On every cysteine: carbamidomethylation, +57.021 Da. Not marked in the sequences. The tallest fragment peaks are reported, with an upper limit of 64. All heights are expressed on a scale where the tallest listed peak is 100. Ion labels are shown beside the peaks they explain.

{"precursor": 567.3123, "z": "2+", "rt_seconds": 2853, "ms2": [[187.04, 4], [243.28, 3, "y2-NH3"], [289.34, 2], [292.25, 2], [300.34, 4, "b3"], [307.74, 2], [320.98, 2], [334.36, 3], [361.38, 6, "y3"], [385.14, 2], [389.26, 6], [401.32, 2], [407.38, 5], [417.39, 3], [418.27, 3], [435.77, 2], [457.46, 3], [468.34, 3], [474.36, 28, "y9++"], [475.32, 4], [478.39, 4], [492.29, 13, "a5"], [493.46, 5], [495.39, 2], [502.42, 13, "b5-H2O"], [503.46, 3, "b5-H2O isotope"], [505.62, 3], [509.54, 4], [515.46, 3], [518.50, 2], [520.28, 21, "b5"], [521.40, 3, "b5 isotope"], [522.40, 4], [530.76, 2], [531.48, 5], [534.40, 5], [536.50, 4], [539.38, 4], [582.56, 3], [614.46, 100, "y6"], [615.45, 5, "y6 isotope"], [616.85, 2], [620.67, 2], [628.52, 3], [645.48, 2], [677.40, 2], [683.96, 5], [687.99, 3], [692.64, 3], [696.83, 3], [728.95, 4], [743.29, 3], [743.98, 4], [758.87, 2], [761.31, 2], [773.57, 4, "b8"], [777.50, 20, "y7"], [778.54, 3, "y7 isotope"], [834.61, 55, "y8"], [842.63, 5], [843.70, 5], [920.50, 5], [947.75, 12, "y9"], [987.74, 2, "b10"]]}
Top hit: GEIGYPGVTIK
Confidence: secure
Mods: none
Monoisotopic mass: 1132.6128 Da
Precursor mass error: -2.4 ppm
Explained intensity: 66%
Backbone bonds with an ion: 6 of 10
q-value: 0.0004
Precursor neutral mass: 1132.610 Da
Order not fixed by the main ion series: G1-E2, P6-V8, T9-I10

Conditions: Organism(s): Drosophila melanogaster. Sample conditions: strain: S2; material: cells, immunoprecipitated gel band. Enzymatic digestion was performed using trypsin. Acquisition details: instrument LTQ Orbitrap Elite, fragmentation CID. Low-resolution MS/MS; allow 0.5 m/z on fragment masses.